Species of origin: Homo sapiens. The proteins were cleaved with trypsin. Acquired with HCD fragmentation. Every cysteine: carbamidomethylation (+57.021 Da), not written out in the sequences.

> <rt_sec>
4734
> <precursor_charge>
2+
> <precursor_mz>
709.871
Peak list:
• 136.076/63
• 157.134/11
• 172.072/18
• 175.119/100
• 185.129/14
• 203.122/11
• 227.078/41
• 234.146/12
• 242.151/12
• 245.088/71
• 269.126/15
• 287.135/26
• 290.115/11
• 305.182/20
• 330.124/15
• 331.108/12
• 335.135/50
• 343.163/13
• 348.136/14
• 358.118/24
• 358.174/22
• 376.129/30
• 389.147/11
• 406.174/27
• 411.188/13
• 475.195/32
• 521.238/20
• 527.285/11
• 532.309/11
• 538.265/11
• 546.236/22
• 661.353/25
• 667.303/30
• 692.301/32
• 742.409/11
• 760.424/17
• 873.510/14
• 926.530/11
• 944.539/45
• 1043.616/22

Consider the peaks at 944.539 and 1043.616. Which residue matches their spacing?
The step is 99.077; valine (V) has residue mass 99.068 and matches it.

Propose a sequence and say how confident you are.
(+43.01)-NSMVALVENLASK (0.99)

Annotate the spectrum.
157.134 -> internal AL-CO, 185.129 -> internal AL, 227.078 -> b2-H2O, 234.146 -> y2, 245.088 -> b2, 305.182 -> y3, 343.163 -> internal VEN, 348.136 -> a3, 358.118 -> b3-H2O, 376.129 -> b3, 475.195 -> b4, 532.309 -> y5, 546.236 -> b5, 661.353 -> y6, 742.409 -> y7-H2O, 760.424 -> y7, 873.510 -> y8, 926.530 -> y9-H2O, 944.539 -> y9, 1043.616 -> y10

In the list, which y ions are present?
y2, y3, y5, y6, y7, y8, y9 and y10.

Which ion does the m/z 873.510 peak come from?
Peak m/z 873.510 -> y8: the last 8 residues (LVENLASK), charge 1+.

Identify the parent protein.
Unconventional myosin-Ig (MYO1G, B0I1T2), residues 582 to 594.

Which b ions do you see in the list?
b2, b3, b4 and b5.